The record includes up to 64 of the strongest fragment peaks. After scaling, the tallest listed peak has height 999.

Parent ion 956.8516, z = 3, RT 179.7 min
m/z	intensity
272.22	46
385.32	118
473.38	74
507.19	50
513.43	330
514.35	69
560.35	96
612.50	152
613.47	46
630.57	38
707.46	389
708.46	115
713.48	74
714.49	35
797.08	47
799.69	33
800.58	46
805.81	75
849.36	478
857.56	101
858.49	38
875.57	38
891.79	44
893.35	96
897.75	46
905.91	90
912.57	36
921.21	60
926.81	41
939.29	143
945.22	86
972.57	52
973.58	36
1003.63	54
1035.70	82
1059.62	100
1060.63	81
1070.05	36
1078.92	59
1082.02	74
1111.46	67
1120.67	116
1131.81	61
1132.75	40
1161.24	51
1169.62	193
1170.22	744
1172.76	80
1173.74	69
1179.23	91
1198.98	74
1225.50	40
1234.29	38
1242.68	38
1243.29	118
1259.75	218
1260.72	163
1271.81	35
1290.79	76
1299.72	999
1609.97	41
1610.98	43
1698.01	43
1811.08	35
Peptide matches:
- [TMT6plex]-TSAAFPAQQQPLQVLSDGSTVQLPR [0.99]
Calculated monoisotopic mass: 2867.5344 Da
Precursor error: -0.5 ppm
Matched intensity: 51%
Bond coverage: 17 of 24
Protein: Isoform 4 of Putative EP400-like protein (EP400P1, Q6ZTU2-5)
Protein positions: 321-345
Assignments: y2 = 272.22, y3 = 385.32, y4 = 513.43, y4 iso1 = 514.35, b4 = 560.35, y5 = 612.50, y5 iso1 = 613.47, b5 = 707.46, b5 iso1 = 708.46, y6 = 713.48, y6 iso1 = 714.49, b13++ = 799.69, y7 = 800.58, y15++ = 805.81, b14++ = 849.36, y8 = 857.56, y8 iso1 = 858.49, b7 = 875.57, b15++ = 905.91, y9 = 972.57, y9 iso1 = 973.58, b8 = 1003.63, y10 = 1059.62, y10 iso1 = 1060.63, b9 = 1131.81, b9 iso1 = 1132.75, b21-H2O++ = 1169.62, y11 = 1172.76, y11 iso1 = 1173.74, b10 = 1259.75, b10 iso1 = 1260.72, y12 = 1271.81, y15 = 1609.97, y15 iso1 = 1610.98

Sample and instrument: Sample source (organism): Homo sapiens. Experimental condition: run type: fraction series; strain: Jurkat; material: cells; health: T-cell acute lymphoblastic leukemia cell line; time: 4 hours; tmt channels: vehicle (DMSO) x3, ALV1 1 µM, ALV2 1 µM; fraction: 21. Proteolytic enzyme: trypsin. Fragmentation by CID; spectra measured on Orbitrap Fusion Lumos. Fragment m/z values are accurate only to about 0.5.